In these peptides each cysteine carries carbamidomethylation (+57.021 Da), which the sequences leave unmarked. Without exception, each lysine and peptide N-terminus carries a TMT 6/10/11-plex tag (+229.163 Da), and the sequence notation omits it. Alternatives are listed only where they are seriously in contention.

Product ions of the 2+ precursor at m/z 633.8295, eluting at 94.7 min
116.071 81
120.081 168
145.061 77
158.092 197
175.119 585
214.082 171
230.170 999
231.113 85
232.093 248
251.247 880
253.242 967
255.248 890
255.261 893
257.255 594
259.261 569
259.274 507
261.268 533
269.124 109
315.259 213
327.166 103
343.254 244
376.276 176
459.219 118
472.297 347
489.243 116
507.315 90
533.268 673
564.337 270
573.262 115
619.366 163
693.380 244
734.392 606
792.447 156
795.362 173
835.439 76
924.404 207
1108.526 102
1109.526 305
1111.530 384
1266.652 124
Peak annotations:
175.119 → y1
533.268 → y4
795.362 → y6
924.404 → y7
343.254 → b1
472.297 → b2
619.366 → b3
734.392 → b4
835.439 → b5
158.092 → y1-NH3
315.259 → a1
1266.652 → p
120.081 → Imm-F
230.170 → whole tag
Potential peptides: {"IEFDTQER": 0.99}
Modified residues: only the fixed ones; Formula: C52[13C]4H88N13[15N]O19; Mass error: -0.8 ppm; Matched intensity: 35%; Backbone bonds with an ion: 6 of 7; Organism: Mytilus galloprovincialis; Neutral mass: 1265.644 Da; Order not fixed by the main ion series: Q6-E7

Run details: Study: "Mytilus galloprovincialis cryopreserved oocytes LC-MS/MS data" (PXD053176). Taxonomy: Mytilus galloprovincialis. Sample conditions: material: oocytes; multiplexed conditions: seawater control, DMSO 1.5 M, ethylene glycol 1.5 M, each cryoprotectant with flash freezing or monitored slow freezing; fraction: 3. Proteolysis was carried out with trypsin. These spectra were measured on LTQ Orbitrap Elite.